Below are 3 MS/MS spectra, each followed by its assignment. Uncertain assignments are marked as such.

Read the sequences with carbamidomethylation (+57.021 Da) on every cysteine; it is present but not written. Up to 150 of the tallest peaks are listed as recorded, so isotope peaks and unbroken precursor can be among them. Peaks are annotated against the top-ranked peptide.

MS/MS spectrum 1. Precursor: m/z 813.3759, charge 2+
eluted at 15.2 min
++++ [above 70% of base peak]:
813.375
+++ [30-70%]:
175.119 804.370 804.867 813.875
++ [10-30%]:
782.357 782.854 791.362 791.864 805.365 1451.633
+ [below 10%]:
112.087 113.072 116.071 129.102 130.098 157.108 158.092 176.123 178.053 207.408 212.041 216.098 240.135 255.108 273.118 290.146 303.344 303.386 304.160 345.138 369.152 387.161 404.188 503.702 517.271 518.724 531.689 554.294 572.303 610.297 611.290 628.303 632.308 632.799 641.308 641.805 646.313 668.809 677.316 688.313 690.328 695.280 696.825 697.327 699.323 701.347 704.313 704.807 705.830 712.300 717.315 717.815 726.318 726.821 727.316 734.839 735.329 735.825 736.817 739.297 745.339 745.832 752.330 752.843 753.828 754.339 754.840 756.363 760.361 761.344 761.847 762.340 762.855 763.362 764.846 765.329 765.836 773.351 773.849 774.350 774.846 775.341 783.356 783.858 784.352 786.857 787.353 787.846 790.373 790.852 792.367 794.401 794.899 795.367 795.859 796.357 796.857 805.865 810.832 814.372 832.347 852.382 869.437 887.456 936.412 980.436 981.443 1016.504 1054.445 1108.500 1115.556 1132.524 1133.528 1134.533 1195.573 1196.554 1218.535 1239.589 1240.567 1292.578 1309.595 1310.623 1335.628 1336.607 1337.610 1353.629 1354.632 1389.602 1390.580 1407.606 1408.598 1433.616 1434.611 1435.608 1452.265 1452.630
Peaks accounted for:
112.087 → immonium R-NH3
157.108 → y1-H2O
158.092 → y1-NH3
175.119 → y1
176.123 → y1 M+1
216.098 → b2
273.118 → y2-NH3
290.146 → y2
345.138 → b3
387.161 → y3-NH3
404.188 → y3
517.271 → y4
518.724 → y8-H2O²⁺
554.294 → b5-H2O
572.303 → b5
628.303 → y5-H2O
632.308 → y10-H2O²⁺
632.799 → y10-NH3²⁺
641.308 → y10²⁺
641.805 → y10²⁺ M+1
646.313 → y5
668.809 → b11²⁺
696.825 → y11-H2O²⁺
697.327 → y11-H2O²⁺ M+1
705.830 → y11²⁺
717.315 → b12-H2O²⁺
717.815 → b12-H2O²⁺ M+1
726.318 → b12²⁺
726.821 → b12²⁺ M+1
727.316 → b12²⁺ M+2
739.297 → b6
754.339 → y12-NH3²⁺
754.840 → y12-NH3²⁺ M+1
756.363 → y6-H2O
804.370 → precursor-H2O²⁺
804.867 → precursor-H2O²⁺ M+1
805.365 → precursor-H2O²⁺ M+2
805.865 → precursor-H2O²⁺ M+3
813.375 → precursor²⁺
813.875 → precursor²⁺ M+1
814.372 → precursor²⁺ M+2
852.382 → b7
887.456 → y7
980.436 → b8
981.443 → b8 M+1
1054.445 → y8
1336.607 → b11
1337.610 → b11 M+1
1433.616 → b12-H2O
1434.611 → b12-H2O M+1
1435.608 → b12-H2O M+2
1451.633 → b12
1452.630 → b12 M+1
Candidate peptides:
- TNEKVELQELNDR with a calcium ion in place of two protons (+37.947 Da); the site is not settled [90%]

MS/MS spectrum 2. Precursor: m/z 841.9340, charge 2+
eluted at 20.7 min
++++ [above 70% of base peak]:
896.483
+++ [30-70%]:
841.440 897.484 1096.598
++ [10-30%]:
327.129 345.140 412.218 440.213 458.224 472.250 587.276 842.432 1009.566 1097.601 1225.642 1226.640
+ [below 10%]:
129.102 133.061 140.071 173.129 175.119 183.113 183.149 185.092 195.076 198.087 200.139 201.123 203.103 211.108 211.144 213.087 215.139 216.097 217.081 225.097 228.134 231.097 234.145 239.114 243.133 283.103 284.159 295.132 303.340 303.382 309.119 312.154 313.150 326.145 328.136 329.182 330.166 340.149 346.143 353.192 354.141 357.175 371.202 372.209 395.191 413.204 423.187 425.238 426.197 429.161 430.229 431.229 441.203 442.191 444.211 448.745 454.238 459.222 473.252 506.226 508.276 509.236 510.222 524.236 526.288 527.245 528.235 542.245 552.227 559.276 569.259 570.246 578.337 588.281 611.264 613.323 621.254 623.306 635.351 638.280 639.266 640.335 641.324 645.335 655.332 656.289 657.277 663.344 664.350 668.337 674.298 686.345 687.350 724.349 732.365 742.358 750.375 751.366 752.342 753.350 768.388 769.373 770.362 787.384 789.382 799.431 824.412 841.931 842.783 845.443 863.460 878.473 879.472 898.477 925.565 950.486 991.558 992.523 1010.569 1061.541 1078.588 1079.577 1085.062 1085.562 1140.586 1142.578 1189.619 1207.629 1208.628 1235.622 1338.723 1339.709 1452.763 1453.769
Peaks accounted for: nothing assigned
Candidate peptides: no reliable match

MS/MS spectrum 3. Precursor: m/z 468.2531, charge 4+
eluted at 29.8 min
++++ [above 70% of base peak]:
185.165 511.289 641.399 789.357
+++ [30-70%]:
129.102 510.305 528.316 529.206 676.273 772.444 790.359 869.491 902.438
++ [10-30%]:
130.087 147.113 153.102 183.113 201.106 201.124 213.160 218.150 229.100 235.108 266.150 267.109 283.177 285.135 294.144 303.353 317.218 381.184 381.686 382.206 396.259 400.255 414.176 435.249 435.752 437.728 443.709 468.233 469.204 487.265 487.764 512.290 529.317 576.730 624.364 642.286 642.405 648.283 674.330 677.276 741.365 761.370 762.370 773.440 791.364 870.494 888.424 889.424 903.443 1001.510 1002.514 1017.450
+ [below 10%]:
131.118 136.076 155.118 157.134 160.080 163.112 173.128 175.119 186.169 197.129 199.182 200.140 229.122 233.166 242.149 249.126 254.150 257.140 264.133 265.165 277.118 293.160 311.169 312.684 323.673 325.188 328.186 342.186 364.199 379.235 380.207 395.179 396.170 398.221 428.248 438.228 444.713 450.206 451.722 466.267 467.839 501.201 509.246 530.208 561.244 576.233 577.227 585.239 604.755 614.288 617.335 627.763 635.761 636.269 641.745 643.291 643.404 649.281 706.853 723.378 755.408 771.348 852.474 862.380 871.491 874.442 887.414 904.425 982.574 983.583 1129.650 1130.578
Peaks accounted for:
129.102 → y1-H2O
130.087 → y1-NH3
147.113 → y1
155.118 → internal T[-18.0106]V-CO
183.113 → internal T[-18.0106]V
185.165 → a2
186.169 → a2 M+1
200.140 → y2-H2O
201.106 → internal PM-CO
201.124 → y2-NH3
213.160 → b2
218.150 → y2
229.100 → internal PM
242.149 → internal LQ
249.126 → internal FE-CO
254.150 → internal T[-18.0106]VA
257.140 → internal HF-CO
267.109 → internal EH
277.118 → internal FE
285.135 → internal HF
293.160 → internal QT[-18.0106]V-H2O
311.169 → internal QT[-18.0106]V
317.218 → y3
325.188 → internal LQT[-18.0106]
328.186 → b3
342.186 → internal LPM
396.170 → internal FEH-H2O
398.221 → internal HFL
400.255 → y4
414.176 → internal FEH
435.249 → y8²⁺
435.752 → y8²⁺ M+1
510.305 → y5-H2O
511.289 → y5-NH3
512.290 → y5-NH3 M+1
528.316 → y5
529.206 → internal DFEH
529.317 → y5 M+1
530.208 → internal DFEH M+1
561.244 → internal FEHF
641.399 → y6
642.405 → y6 M+1
643.404 → y6 M+2
741.365 → b6
755.408 → y7-NH3
772.444 → y7
852.474 → y8-NH3
869.491 → y8
870.494 → y8 M+1
871.491 → y8 M+2
888.424 → b7
889.424 → b7 M+1
982.574 → y9
983.583 → y9 M+1
1001.510 → b8
1002.514 → b8 M+1
1129.650 → y10
Candidate peptides:
- VLDFEHFLPMLQT[-18.0106]VAK [90%]
Explained intensity: 54%
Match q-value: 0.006
From protein: Myosin light polypeptide 6 (MYL6, P60660)

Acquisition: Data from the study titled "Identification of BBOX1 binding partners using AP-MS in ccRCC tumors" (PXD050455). The sample material stems from Homo sapiens. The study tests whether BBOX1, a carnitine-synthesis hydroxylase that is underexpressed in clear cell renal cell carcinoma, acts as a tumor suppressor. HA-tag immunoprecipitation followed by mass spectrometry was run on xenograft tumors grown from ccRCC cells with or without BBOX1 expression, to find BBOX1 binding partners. Recorded for this sample: material: cell-derived xenograft tumor; extract: HA-agarose immunoprecipitate, tryptic digest. The digest was prepared with trypsin. The instrument was Q Exactive HF, and the fragmentation method was HCD.